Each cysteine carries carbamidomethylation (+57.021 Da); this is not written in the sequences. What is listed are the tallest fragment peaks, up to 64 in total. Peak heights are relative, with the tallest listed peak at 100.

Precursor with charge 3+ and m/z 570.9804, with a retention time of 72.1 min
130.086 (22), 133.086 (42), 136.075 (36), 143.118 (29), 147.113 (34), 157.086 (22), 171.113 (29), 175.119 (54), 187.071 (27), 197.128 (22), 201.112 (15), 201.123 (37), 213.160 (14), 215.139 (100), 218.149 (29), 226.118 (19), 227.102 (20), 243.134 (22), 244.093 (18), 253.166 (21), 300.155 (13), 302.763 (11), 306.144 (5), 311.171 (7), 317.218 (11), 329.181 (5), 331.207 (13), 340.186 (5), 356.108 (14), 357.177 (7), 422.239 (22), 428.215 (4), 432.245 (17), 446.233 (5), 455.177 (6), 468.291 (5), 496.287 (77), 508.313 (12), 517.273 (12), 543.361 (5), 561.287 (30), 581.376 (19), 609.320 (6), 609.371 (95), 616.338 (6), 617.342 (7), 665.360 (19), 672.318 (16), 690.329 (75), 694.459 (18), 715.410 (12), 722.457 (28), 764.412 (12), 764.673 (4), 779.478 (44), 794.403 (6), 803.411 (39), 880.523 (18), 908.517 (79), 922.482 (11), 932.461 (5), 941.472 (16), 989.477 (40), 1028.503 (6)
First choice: LRPEILGEIQ(+0.98)EDVAK
Posterior probability: 99%
Calculated mass: 1709.9200 Da
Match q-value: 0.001
Neutral mass: 1709.919 Da
Peaks accounted for: 215.139 [int EI-CO], 609.371 [b5+], 908.517 [b8+], 496.287 [b4+], 690.329 [y6+], 175.119 [b3-H2O++], 779.478 [b7+], 989.477 [y9+], 803.411 [y7+], 201.123 [y2-NH3+], 147.113 [y1+], 561.287 [y5+], 218.149 [y2+], 143.118 [int LG-CO], 171.113 [int LG], 722.457 [b6+], 187.071 [int GE], 243.134 [int EI], 130.086 [y1-NH3+], 253.166 [b2-NH3+], 227.102 [int PE], 581.376 [a5+], 694.459 [a6+], 880.523 [a8+], 432.245 [y4+], 672.318 [y6-H2O+], 300.155 [int LGE], 317.218 [y3+], 468.291 [a4+], 340.186 [int PEI], 932.461 [y8+]

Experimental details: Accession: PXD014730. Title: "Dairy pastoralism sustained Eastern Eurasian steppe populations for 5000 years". Ancient dental calculus from individuals at archaeological sites in the Eastern Eurasian steppe was analysed by shotgun proteomics to detect dietary milk proteins. The aim was to date the onset of ruminant and horse dairying across about 5000 years. Conditions of this sample: organism: Homo sapiens (ancient); material: dental calculus; extract: demineralized, SP3 protein extraction. Proteolysis: trypsin. The instrument used was Q Exactive.